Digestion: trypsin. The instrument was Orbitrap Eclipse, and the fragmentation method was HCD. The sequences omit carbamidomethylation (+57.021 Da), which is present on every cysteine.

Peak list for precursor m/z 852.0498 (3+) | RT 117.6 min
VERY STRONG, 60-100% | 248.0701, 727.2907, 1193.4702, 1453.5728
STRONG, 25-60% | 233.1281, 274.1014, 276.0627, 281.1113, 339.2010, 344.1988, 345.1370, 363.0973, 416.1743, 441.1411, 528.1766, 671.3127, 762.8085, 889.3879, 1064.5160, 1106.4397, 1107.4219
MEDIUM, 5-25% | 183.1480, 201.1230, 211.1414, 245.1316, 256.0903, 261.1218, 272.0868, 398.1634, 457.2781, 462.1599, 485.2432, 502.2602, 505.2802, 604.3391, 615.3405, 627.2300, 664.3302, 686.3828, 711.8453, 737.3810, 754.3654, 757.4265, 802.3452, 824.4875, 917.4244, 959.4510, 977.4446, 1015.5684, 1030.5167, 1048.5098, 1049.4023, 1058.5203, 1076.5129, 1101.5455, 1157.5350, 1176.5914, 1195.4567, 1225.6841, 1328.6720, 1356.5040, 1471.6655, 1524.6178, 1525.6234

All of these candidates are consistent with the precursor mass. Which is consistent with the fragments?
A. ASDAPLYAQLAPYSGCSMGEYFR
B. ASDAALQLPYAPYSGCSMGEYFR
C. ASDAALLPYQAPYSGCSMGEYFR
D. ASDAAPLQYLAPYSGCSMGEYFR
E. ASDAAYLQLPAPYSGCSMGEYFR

D, ASDAAPLQYLAPYSGCSMGEYFR. Matching b and y ions: 16 for A, 16 for B, 16 for C, 18 for D and 16 for E.

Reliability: very strong
Ion assignments: {"183.1480": "int(PL-CO)", "211.1414": "int(PL)", "233.1281": "int(PY-CO)", "248.0701": "int(CS)", "256.0903": "b3-H2O", "261.1218": "int(PY)", "274.1014": "b3", "339.2010": "int(PLQ)", "345.1370": "b4", "398.1634": "b5-H2O", "416.1743": "b5", "485.2432": "y3", "502.2602": "int(PLQY)", "615.3405": "int(PLQYL)", "671.3127": "y5", "686.3828": "int(PLQYLA)", "727.2907": "y12(2+)", "754.3654": "b8", "762.8085": "y13(2+)", "802.3452": "y6", "889.3879": "y7", "917.4244": "b9", "1030.5167": "b10", "1049.4023": "y8", "1101.5455": "b11", "1106.4397": "y9", "1193.4702": "y10", "1356.5040": "y11", "1453.5728": "y12", "1524.6178": "y13", "1525.6234": "y13 M+1"}